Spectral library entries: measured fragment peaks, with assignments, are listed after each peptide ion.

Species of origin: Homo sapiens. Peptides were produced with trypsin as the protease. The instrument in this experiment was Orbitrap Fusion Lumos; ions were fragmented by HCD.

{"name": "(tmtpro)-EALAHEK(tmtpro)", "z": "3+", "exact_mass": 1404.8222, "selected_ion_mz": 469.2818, "m_z": [110.0714,110.0744,178.4071,181.1084,192.0766,209.1032,230.1702,233.1802,239.1139,249.0983,258.1449,267.1089,285.1194,305.2146,338.1461,341.2038,359.2148,388.2883,394.7334,399.7440,406.2625,413.7412,434.2578,450.3177,451.3206,477.2999,478.2630,486.7939,487.2679,504.2922,505.2950,551.3157,556.2865,560.2963,561.2994,562.3037,562.3530,579.3607,580.3636,588.8378,590.3842,614.3407,617.3781,618.3792,622.3547,622.8525,623.3516,624.8566,625.3579,661.4214,688.4141,689.4164,717.4226,788.4599,798.4803,826.4756,901.5440,955.5170,1083.5591,1085.5575,1091.5784,1093.5859,1095.5939,1097.5928], "h": [961,23,186,47,35,89,89,24,56,40,29,91,30,96,29,35,368,68,54,44,28,90,290,25,561,64,44,35,29,34,714,33,24,20,23,36,112,33,742,31,146,22,24,839,24,63,78,57,87,89,42,999,266,118,29,41,26,22,47,42,34,40,53,40], "assignment": ["imm H","","","internal-AH-CO","","internal-AH","","","internal-HE-CO","internal-HE-H2O","","internal-HE","","whole tag","internal-AHE","","y3++","","y4++","","a1","b5++","b1","","y1","a2","b6++","y6++","","","b2","","","","","","y2-H2O","","y2","","a3","","","b3","","","","","","a4","","b4","y3","y4","a5","b5","y5","b6","","","","","",""]}
Certainty: near certain, 99%